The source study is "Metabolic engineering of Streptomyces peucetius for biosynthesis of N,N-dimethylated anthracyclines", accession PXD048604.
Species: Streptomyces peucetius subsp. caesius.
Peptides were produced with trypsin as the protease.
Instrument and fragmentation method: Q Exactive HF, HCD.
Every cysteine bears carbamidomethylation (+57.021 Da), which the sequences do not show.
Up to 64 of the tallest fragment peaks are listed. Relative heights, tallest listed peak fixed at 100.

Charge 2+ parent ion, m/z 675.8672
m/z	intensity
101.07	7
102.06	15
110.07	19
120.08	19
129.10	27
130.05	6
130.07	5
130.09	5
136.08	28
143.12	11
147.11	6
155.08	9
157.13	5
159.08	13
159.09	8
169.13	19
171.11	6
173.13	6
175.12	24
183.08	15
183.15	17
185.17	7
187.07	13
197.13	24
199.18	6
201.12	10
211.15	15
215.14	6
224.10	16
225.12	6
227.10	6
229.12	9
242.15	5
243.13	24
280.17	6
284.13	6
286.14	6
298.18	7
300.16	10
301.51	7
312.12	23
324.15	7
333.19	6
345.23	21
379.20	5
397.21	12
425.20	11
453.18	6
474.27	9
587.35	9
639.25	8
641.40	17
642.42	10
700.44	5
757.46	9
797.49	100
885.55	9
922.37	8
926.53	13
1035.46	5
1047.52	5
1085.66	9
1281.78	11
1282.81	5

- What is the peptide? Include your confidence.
  (pyro)-QAELEPLLEGIR
Chance of being right: 99%
Close rivals: none found

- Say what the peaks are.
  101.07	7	immonium Q
102.06	15	immonium E
110.07	19	n/a
120.08	19	n/a
129.10	27	n/a
130.05	6	n/a
130.07	5	n/a
130.09	5	n/a
136.08	28	n/a
143.12	11	n/a
147.11	6	n/a
155.08	9	a2
157.13	5	n/a
159.08	13	n/a
159.09	8	n/a
169.13	19	n/a
171.11	6	n/a
173.13	6	n/a
175.12	24	y1
183.08	15	b2
183.15	17	n/a
185.17	7	n/a
187.07	13	n/a
197.13	24	n/a
199.18	6	n/a
201.12	10	n/a
211.15	15	n/a
215.14	6	n/a
224.10	16	n/a
225.12	6	n/a
227.10	6	n/a
229.12	9	n/a
242.15	5	n/a
243.13	24	n/a
280.17	6	n/a
284.13	6	a3
286.14	6	n/a
298.18	7	n/a
300.16	10	LEG internal
301.51	7	n/a
312.12	23	b3
324.15	7	n/a
333.19	6	n/a
345.23	21	y3
379.20	5	n/a
397.21	12	a4
425.20	11	b4
453.18	6	n/a
474.27	9	y4
587.35	9	y5
639.25	8	n/a
641.40	17	n/a
642.42	10	n/a
700.44	5	y6
757.46	9	n/a
797.49	100	y7
885.55	9	n/a
922.37	8	n/a
926.53	13	y8
1035.46	5	n/a
1047.52	5	n/a
1085.66	9	n/a
1281.78	11	n/a
1282.81	5	n/a